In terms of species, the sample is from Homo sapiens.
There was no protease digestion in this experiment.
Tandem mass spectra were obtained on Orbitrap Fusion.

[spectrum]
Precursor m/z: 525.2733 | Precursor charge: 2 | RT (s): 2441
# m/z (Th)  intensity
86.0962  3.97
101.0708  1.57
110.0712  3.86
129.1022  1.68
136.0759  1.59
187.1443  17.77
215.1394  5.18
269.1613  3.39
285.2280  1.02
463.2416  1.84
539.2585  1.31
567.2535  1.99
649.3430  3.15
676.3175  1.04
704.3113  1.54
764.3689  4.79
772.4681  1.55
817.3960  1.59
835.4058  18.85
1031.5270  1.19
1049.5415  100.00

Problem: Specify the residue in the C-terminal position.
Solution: Leucine or isoleucine, i.e. L/I.

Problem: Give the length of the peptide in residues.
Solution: Residue count: 10.

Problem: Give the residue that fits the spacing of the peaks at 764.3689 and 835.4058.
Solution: The residue matching the gap of 71.0369 is alanine (A), residue mass 71.0371.

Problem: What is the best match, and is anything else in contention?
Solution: TLADSVGHHL
Match confidence: firm

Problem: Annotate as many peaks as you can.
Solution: imm. L/I 86.0962, imm. H 110.0712, a2 187.1443, b2 215.1394, y2 269.1613, y4 463.2416, y6 649.3430, y7 764.3689, y8-H2O 817.3960, y8 835.4058, prec 1049.5415

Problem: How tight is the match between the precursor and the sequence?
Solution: With a calculated m/z of 525.2724, the error comes to +1.8 ppm.